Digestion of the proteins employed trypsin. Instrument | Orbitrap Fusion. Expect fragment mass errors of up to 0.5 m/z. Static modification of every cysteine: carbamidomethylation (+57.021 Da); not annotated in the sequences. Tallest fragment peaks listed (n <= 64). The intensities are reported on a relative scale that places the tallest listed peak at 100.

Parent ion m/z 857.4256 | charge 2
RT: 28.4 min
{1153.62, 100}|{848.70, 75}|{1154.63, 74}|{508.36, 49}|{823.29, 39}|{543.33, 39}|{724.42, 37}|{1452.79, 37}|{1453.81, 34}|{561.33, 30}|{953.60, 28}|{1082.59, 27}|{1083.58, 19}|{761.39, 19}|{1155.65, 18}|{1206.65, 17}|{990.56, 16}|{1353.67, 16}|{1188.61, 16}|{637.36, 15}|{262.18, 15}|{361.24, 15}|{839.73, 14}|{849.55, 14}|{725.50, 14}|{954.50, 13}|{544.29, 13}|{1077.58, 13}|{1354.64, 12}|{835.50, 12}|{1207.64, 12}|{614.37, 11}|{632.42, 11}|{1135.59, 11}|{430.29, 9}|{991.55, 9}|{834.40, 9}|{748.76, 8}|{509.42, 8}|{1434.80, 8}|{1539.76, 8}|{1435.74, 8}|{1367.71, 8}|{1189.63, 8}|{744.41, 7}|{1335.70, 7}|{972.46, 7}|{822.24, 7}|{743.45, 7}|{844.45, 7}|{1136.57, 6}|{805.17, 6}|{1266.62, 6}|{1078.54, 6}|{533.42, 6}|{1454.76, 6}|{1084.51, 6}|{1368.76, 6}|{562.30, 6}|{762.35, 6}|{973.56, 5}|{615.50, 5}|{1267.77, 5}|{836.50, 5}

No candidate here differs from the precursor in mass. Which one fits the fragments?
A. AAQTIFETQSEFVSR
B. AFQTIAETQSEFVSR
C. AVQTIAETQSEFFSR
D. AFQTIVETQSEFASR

Choice B (AFQTIAETQSEFVSR). Looking at matched b and y ions, we get 17 for A, 21 for B, 4 for C and 9 for D.

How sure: firm, 99%
Fragment ions: 262.18 = y_2; 361.24 = y_3; 430.29 = b_4-H2O; 508.36 = y_4; 509.42 = y_4 iso1; 533.42 = a_5; 543.33 = b_5-H2O; 561.33 = b_5; 562.30 = b_5 iso1; 614.37 = b_6-H2O; 632.42 = b_6; 637.36 = y_5; 724.42 = y_6; 725.50 = y_6 iso1; 743.45 = b_7-H2O; 744.41 = b_7-NH3; 748.76 = y_13++; 761.39 = b_7; 762.35 = b_7 iso1; 822.24 = y_14++; 834.40 = y_7-H2O or a_8; 835.50 = y_7-NH3; 836.50 = y_7-NH3 iso1; 844.45 = b_8-H2O; 848.70 = parent-H2O++; 953.60 = y_8; 954.50 = y_8 iso1; 972.46 = b_9-H2O; 990.56 = b_9; 991.55 = b_9 iso1; 1077.58 = b_10; 1078.54 = b_10 iso1; 1082.59 = y_9; 1083.58 = y_9 iso1; 1135.59 = y_10-H2O; 1153.62 = y_10; 1154.63 = y_10 iso1; 1188.61 = b_11-H2O; 1206.65 = b_11; 1207.64 = b_11 iso1; 1266.62 = y_11; 1267.77 = y_11 iso1; 1335.70 = b_12-H2O; 1353.67 = b_12; 1354.64 = b_12 iso1; 1367.71 = y_12; 1368.76 = y_12 iso1; 1434.80 = b_13-H2O; 1452.79 = b_13; 1453.81 = b_13 iso1; 1539.76 = b_14